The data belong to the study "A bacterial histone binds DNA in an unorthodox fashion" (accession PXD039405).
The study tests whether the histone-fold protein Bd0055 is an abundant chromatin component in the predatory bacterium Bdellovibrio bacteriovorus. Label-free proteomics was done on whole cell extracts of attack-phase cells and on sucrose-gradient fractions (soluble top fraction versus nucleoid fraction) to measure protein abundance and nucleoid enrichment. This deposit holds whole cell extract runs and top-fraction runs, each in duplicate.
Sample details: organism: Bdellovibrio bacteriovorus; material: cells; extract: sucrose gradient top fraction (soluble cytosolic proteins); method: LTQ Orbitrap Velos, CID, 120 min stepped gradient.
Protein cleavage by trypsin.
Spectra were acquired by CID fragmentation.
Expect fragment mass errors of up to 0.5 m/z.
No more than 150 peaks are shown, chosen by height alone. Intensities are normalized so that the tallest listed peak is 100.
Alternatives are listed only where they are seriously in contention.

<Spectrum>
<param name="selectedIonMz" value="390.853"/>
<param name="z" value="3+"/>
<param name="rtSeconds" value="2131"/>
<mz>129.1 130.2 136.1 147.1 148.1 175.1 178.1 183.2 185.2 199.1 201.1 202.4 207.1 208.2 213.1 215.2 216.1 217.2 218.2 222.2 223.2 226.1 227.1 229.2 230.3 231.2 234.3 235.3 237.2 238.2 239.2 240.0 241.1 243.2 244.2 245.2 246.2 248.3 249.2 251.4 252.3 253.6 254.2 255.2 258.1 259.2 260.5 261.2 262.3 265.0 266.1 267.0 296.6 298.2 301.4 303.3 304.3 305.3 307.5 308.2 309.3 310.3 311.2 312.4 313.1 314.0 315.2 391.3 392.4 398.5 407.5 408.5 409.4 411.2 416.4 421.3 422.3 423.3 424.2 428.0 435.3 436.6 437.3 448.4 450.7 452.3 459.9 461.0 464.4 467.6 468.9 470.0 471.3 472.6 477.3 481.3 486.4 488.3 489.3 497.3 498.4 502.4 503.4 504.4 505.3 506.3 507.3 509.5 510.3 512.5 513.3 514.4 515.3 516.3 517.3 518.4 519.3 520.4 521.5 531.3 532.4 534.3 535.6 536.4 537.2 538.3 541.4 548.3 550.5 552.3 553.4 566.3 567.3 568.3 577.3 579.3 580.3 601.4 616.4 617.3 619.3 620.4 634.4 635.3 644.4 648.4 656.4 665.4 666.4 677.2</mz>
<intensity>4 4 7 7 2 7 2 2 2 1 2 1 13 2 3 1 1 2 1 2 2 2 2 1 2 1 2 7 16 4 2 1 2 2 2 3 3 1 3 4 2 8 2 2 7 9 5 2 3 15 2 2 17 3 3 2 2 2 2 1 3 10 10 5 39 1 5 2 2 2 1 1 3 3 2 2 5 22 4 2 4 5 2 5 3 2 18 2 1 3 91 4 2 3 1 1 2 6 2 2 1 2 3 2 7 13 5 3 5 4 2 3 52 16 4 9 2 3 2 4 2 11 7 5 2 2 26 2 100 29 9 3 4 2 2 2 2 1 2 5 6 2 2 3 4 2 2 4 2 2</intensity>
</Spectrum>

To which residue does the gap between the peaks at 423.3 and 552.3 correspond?
Gap of 129.0 observed, consistent with residue mass 129.0 for glutamate (E).

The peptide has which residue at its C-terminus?
Lysine (K).

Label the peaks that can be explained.
imm Y (136.1), a2 (207.1), y2-NH3 (259.2), b5++ (310.3), y7+++ (313.1), y3 (423.3), y3 M+1 (424.2), y7-H2O++ (459.9), y7++ (468.9), b4 (506.3), b4 M+1 (507.3), y8-H2O++ (541.4), y8++ (550.5), y4 (552.3), y4 M+1 (553.4), y5 (665.4), y5 M+1 (666.4)

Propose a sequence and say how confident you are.
AYRDLEM(ox)EK [99%]

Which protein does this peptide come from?
Fumarate hydratase class I (AZI85_09150, A0A150WDX6, Bdellovibrio bacteriovorus), residues 263 to 271 (not unique: other genes encoding it, 2).

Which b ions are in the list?
b4 and b5.

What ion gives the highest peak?
Ion: y8++. m/z: 550.5. Corresponds to the last 8 residues (YRDLEMEK), charge 2+.

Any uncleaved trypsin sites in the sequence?
Yes, 1: after R3.